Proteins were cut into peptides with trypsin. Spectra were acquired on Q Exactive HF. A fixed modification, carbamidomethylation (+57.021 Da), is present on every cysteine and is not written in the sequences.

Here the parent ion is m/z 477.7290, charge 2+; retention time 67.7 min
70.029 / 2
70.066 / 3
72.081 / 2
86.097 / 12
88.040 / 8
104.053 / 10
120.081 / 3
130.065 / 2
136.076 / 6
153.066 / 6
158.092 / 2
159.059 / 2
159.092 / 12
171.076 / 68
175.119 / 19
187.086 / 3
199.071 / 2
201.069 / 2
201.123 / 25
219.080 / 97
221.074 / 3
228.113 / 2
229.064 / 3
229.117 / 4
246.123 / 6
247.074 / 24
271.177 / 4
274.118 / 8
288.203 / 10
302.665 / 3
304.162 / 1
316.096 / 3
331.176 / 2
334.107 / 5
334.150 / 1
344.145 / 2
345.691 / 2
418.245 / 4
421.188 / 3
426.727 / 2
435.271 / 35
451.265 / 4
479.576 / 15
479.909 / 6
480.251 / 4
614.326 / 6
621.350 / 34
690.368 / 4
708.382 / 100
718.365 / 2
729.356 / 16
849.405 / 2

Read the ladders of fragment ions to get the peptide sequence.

Converting the precursor at m/z 477.7290 (2+) to neutral mass gives 953.443 Da.

The y series is read from the C-terminus and starts from water plus a proton (19.018):
y1 175.119: +156.101 = R
y2 288.203: +113.084 = L/I
y3 435.271: +147.068 = F
y4 621.350: +186.079 = W
y5 708.382: +87.032 = S
End of the y ladder to MH+: 246.07 = a gap (could be D + M, in either order)

The b ladder begins at 1.007 (a proton) and is read from the N-terminus:
b2 247.074: +246.067 = a gap (could be D + M, in either order)
b3 334.107: +87.033 = S

Together the steps give [gap 246.067]SWFLR, with each open stretch written as its mass. I and L are not distinguished.

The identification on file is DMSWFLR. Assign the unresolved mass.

DM weighs 246.067, for the gap of 246.067.
Total: 953.443 Da calculated, 953.443 Da from the precursor.

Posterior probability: 99%
Peaks accounted for:
175.119: y1
288.203: y2
435.271: y3
621.350: y4
708.382: y5
247.074: b2
334.107: b3
158.092: y1-NH3
271.177: y2-NH3
418.245: y3-NH3
302.665: y4-NH3++
690.368: y5-H2O
345.691: y5-H2O++
229.064: b2-H2O
316.096: b3-H2O
88.040: a1
219.080: a2
246.123: internal SW-CO
274.118: internal SW
421.188: internal SWF
86.097: imm(L/I)
104.053: imm(M)
120.081: imm(F)
159.092: imm(W)